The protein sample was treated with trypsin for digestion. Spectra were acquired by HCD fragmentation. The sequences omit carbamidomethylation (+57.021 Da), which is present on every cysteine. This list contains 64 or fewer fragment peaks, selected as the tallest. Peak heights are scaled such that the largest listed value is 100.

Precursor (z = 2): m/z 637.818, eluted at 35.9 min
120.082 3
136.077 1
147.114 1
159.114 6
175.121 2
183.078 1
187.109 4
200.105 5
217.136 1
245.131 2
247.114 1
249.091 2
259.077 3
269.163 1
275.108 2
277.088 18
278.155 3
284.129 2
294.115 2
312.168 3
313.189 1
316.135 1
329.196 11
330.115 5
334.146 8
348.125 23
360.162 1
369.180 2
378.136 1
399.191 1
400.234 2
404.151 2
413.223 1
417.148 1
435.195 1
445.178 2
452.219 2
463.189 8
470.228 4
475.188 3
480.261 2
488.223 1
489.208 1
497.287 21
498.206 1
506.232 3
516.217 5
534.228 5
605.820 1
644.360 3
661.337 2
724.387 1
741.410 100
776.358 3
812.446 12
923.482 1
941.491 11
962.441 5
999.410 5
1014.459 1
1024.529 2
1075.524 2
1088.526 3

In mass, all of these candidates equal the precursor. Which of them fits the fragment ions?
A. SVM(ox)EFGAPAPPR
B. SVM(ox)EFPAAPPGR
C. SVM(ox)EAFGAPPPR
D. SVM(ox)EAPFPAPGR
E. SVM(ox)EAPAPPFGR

Option D: SVM(ox)EAPFPAPGR. Ion matches (b and y): 7 for A, 9 for B, 9 for C, 13 for D and 10 for E.

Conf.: 99%
Annotation: 741.410 y7; 348.125 internal M(ox)EA; 497.287 y5; 277.088 internal M(ox)E; 812.446 y8; 329.196 y3; 941.491 y9; 463.189 b4; 334.146 b3; 159.114 a2; 330.115 internal M(ox)EA-18; 534.228 b5; 516.217 b5-18; 187.109 b2; 470.228 b5-64; 506.232 a5; 644.360 y6; 1088.526 y10; 259.077 internal M(ox)E-18; 312.168 y3-17; 120.082 imm. F; 1024.529 y10-64; 445.178 b4-18; 249.091 internal M(ox)E-28; 400.234 y4; 480.261 y5-17; 175.121 y1; 245.131 internal PF; 316.135 b3-18; 413.223 internal APFP; 399.191 b4-64; 724.387 y7-17; 247.114 internal VM(ox); 605.820 prec-64^2+; 923.482 y9-18; 435.195 a4; 217.136 internal PF-28